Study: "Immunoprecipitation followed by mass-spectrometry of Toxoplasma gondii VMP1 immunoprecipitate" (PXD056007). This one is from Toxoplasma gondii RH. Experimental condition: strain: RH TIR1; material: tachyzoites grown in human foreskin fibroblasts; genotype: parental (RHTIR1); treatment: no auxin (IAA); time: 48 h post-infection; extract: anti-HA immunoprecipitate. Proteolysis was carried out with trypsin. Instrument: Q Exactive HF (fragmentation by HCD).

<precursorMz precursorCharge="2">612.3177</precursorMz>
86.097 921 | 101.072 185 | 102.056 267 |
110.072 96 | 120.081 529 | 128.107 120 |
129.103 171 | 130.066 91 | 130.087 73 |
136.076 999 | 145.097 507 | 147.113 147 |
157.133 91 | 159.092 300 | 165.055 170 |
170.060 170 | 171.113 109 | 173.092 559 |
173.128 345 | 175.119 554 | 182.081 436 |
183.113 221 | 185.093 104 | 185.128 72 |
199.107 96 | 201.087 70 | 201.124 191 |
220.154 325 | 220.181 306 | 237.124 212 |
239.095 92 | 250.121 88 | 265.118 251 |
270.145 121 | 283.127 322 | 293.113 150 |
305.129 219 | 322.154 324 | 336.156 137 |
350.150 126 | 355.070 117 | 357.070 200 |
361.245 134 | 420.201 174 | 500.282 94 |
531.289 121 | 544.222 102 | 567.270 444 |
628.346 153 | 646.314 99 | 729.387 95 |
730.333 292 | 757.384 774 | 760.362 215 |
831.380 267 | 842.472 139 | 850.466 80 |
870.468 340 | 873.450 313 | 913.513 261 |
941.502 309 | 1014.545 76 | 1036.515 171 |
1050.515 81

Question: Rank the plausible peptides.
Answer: TRLEQEIATY
Confidence: 99%

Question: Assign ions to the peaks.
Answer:
- L/I immonium, 86.097
- Q immonium, 101.072
- E immonium, 102.056
- Y immonium, 136.076
- y(1)+, 182.081
- y(2)-H2O+, 265.118
- y(2)+, 283.127
- y(3)-H2O+, 336.156
- b(4)+, 500.282
- b(5)+, 628.346
- a(6)+, 729.387
- b(6)+, 757.384
- a(7)+, 842.472
- b(7)+, 870.468
- a(8)+, 913.513
- b(8)+, 941.502

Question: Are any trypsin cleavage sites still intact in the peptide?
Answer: It contains 1, located after R2.

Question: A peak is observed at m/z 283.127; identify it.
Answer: mz=283.127; ion=y(2)+; description=the last 2 residues (TY), charge 1+

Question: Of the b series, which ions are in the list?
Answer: b4, b5, b6, b7 and b8.

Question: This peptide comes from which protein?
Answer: Keratin, type I cytoskeletal 14 (KRT14, P02533, Homo sapiens), residues 406 to 415; it is shared, with other genes numbering 2.